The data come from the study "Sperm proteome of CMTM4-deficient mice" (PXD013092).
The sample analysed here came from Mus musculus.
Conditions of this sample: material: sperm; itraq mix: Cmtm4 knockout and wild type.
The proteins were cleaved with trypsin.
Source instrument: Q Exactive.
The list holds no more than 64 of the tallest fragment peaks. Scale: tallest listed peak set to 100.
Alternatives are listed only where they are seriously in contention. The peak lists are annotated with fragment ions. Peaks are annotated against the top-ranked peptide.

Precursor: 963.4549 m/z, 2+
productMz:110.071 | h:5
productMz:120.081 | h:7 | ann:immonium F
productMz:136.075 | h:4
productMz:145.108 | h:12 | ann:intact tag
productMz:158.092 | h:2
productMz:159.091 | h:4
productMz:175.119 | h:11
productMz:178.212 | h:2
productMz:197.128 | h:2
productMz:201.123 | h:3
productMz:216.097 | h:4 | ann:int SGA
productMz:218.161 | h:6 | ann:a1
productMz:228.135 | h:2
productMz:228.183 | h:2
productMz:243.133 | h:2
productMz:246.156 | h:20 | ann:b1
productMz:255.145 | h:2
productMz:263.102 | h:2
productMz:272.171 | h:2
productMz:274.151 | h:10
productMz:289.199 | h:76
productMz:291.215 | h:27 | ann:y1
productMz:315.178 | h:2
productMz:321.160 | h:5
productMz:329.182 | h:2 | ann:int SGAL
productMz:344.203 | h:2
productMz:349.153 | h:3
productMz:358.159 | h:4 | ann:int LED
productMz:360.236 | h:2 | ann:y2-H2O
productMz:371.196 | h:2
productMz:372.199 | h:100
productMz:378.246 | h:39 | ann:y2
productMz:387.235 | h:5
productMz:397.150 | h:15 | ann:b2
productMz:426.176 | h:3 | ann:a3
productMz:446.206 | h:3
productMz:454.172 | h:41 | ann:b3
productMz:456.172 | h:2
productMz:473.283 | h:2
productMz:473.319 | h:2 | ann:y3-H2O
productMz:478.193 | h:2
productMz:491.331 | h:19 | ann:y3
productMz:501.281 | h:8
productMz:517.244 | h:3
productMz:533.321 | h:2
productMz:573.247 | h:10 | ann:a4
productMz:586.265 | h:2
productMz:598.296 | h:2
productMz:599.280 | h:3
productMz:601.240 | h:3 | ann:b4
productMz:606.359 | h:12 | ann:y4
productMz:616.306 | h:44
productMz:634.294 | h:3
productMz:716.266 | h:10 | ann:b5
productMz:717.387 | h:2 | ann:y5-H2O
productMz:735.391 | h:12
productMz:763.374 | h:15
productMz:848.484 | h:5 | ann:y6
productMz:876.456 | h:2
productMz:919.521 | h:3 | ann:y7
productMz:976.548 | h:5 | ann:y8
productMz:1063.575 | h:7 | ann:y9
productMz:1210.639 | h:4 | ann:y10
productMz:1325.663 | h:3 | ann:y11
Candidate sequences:
#1 (+144.10)-TC(+47.98)GFDFSGALEDISK(+144.10) | strong, 90%
PTMs: an iTRAQ 4-plex tag on the N-terminus, trioxidation on C2 and an iTRAQ 4-plex tag on K15; Elemental formula: C77[13C]6H128N18[15N]2O30S; Precursor mass error: -0.8 ppm; From protein: Aspartate aminotransferase, mitochondrial (Got2, P05202); Residues: 186-200; Order not fixed by the main ion series: L10-E11